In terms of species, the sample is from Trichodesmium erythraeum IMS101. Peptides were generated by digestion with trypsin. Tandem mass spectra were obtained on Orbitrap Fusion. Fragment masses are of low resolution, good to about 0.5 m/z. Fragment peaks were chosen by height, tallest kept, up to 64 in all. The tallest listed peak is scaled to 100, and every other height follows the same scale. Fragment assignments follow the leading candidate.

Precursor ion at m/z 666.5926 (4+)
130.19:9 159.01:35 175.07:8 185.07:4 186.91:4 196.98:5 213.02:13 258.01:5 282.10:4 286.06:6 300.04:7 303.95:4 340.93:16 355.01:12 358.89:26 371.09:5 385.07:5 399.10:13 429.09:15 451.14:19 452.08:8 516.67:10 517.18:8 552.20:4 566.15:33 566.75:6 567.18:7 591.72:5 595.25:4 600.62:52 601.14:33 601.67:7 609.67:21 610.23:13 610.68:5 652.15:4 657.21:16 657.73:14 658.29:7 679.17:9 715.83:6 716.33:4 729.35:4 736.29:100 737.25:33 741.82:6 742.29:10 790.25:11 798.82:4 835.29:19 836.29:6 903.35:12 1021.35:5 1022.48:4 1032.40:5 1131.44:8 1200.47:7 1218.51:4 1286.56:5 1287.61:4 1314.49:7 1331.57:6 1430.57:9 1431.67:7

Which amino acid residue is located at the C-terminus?
It is arginine (R).

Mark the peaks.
{"y6": 736.29, "b11-H2O++": 600.62, "W immonium": 159.01, "y6 isotope": 737.25, "y4": 566.15, "b11++": 609.67, "y7": 835.29, "y3": 451.14, "b12-H2O++": 657.21, "b8": 903.35, "b7": 790.25, "b9++": 516.67, "b13": 1430.57, "y5": 679.17, "y1": 175.07, "b10": 1131.44, "b13 isotope": 1431.67, "b11-H2O": 1200.47, "y11-H2O": 1314.49, "b13++": 715.83, "y7 isotope": 836.29, "b12": 1331.57, "y8": 1021.35, "b9": 1032.40, "b4-H2O": 385.07, "y8 isotope": 1022.48, "b11": 1218.51}

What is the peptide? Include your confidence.
DSTVIHHIEVSLVPDWVGLDFER, 99%